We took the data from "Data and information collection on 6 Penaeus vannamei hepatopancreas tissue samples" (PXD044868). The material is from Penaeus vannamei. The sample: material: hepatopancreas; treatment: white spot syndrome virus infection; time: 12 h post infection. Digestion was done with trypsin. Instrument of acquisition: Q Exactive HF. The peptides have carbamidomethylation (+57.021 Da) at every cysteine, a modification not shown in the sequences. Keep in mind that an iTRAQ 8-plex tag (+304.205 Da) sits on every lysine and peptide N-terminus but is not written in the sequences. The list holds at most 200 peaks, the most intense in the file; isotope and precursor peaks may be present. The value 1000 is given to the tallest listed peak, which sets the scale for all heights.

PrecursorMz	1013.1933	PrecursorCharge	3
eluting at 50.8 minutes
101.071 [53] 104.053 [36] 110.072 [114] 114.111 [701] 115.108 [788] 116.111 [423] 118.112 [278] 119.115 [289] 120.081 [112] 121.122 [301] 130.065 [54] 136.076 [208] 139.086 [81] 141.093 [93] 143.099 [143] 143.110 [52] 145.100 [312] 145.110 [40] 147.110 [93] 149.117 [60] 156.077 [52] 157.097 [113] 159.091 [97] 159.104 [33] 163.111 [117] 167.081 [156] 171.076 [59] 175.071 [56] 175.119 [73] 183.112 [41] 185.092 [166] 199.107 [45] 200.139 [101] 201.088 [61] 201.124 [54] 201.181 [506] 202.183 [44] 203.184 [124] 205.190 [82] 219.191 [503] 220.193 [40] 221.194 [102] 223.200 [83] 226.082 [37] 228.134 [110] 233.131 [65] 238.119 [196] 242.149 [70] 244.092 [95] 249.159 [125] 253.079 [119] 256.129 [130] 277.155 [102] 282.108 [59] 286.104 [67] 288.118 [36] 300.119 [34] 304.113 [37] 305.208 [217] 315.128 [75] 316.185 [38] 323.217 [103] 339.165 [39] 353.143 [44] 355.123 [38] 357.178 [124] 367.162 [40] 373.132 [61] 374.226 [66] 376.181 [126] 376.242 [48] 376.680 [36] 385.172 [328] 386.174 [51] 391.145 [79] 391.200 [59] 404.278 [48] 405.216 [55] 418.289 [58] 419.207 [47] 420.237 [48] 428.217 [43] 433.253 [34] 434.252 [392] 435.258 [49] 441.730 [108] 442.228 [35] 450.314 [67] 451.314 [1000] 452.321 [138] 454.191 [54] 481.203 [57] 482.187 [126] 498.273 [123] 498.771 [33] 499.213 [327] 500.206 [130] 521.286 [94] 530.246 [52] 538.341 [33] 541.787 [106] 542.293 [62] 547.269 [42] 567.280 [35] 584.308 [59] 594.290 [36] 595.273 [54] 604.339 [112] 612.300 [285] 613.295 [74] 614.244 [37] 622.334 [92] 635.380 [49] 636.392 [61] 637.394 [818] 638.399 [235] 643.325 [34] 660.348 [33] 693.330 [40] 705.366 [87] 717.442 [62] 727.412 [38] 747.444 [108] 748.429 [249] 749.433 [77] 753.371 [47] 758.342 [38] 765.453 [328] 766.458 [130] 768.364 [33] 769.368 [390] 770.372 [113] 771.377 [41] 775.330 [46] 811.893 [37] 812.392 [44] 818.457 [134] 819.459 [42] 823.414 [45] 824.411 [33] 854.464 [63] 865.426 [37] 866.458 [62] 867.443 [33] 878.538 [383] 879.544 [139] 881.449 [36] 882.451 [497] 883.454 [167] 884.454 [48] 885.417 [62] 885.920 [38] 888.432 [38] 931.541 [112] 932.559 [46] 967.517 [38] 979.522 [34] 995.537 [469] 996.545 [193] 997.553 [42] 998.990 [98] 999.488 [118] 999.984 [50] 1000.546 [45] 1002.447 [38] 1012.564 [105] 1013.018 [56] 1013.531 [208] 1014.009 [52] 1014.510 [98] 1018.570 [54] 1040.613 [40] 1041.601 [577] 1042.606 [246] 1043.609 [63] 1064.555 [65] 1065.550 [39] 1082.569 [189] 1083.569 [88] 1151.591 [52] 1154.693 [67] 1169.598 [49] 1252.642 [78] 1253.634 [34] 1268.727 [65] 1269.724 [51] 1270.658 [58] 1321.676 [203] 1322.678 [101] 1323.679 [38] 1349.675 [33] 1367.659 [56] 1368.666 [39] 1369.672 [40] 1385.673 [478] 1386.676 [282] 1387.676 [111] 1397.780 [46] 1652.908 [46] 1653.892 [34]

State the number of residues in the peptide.
21 residues long.

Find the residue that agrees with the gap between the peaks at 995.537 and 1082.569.
Measured gap 87.032 versus residue mass 87.032: a match to serine (S).

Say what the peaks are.
451.31 y1 +K, 637.39 y2 +W, 765.45 y3 +Q, 878.54 y4 +L, 1041.60 y5 +Y, 1154.69 y6 +I, 1268.73 y7 +N, 1397.78 y8 +E, 434.25 b1 +E, 521.29 b2 +S, 622.33 b3 +T, 769.37 b4 +M[+15.9949], 882.45 b5 +I, 995.54 b6 +L, 1082.57 b7 +S, 1169.60 b8 +S, 1270.66 b9 +T, 1385.67 b10 +D, 747.44 y3-H2O, 748.43 y3-NH3, 705.37 b4-CH4SO, 818.46 b5-CH4SO, 931.54 b6-CH4SO, 1018.57 b7-CH4SO, 1064.56 b7-H2O, 1151.59 b8-H2O, 1252.64 b9-H2O, 1321.68 b10-CH4SO, 1367.66 b10-H2O, 157.10 int PS-CO, 167.08 int PS-H2O, 175.07 int SS, 183.11 int LS-H2O, 185.09 int PS, 200.14 int NI-CO, 201.09 int AE, 201.12 int LS, 226.08 int EN-H2O, 228.13 int NI, 238.12 int PSA-H2O, 242.15 int LQ, 244.09 int EN, 249.16 int IY-CO, 256.13 int PSA, 277.16 int IY, 282.11 int DPS-H2O, 286.10 int STD-H2O, 288.12 int SAE, 300.12 int DPS, 304.11 int STD, 315.13 int AEN, 339.17 int ENI-H2O, 357.18 int ENI, 385.17 int PSAE, 391.15 int SSTD, 391.20 int NIY, 499.21 int PSAEN, 612.30 int PSAENI, 101.07 Imm-Q, 104.05 Imm-M, 136.08 Imm-Y, 159.09 Imm-W, 114.11 reporter ion, 115.11 reporter ion, 116.11 reporter ion, 118.11 reporter ion, 119.12 reporter ion, 121.12 reporter ion, 386.17 int PSAE isotope, 435.26 b1 isotope, 452.32 y1 isotope, 638.40 y2 isotope, 749.43 y3-NH3 isotope, 766.46 y3 isotope, 770.37 b4 isotope, 771.38 b4 2nd isotope, 819.46 b5-CH4SO isotope, 879.54 y4 isotope, 883.45 b5 isotope, 884.45 b5 2nd isotope, 996.55 b6 isotope, 997.55 b6 2nd isotope, 1042.61 y5 isotope, 1043.61 y5 2nd isotope, 1065.55 b7-H2O isotope, 1083.57 b7 isotope, 1269.72 y7 isotope, 1322.68 b10-CH4SO isotope, 1323.68 b10-CH4SO 2nd isotope, 1368.67 b10-H2O isotope, 1369.67 b10-H2O 2nd isotope, 1386.68 b10 isotope, 1387.68 b10 2nd isotope

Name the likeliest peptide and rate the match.
ESTM[+15.9949]ILSSTDPSAENIYLQWK
Confidence: 0.99

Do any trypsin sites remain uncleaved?
Zero missed sites.

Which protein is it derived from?
Beta-1,3-glucan-binding protein (P81182), residues 605 to 625 (shared; other genes: 1).